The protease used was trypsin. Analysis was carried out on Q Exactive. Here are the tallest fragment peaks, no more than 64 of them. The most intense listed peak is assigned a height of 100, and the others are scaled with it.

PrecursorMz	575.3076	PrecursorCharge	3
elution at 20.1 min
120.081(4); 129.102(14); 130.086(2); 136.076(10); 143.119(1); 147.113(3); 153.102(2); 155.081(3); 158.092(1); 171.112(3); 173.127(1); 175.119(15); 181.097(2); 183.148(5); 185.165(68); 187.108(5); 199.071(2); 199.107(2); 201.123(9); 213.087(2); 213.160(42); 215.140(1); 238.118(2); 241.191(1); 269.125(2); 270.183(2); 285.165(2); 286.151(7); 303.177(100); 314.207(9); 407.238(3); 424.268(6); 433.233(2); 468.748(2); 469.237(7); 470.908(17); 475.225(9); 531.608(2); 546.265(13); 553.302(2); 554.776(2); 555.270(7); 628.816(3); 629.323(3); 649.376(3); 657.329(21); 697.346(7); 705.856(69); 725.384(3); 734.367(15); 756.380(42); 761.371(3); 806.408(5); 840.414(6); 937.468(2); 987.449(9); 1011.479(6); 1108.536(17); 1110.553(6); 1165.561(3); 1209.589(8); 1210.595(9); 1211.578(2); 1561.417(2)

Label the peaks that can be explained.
{"y1": 175.12, "y2": 303.18, "y4": 475.23, "y4 2+": 238.12, "y5": 546.27, "y10": 987.45, "y12 2+": 628.82, "y13 2+": 657.33, "y14 2+": 705.86, "y14 3+": 470.91, "y15 2+": 756.38, "b2": 213.16, "b3": 314.21, "y1-NH3": 158.09, "y2-H2O": 285.17, "y2-NH3": 286.15, "y14-NH3 2+": 697.35, "a2": 185.17, "internal GI-CO": 143.12, "internal PG": 155.08, "internal GI": 171.11, "internal VT-CO": 173.13, "internal TP-H2O": 181.10, "internal TP": 199.11, "internal VT": 201.12, "internal PGIR": 424.27, "y12 2+ iso1": 629.32}

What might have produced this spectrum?
LVTPGIRPAGSEAGDQR
ID confidence: 99%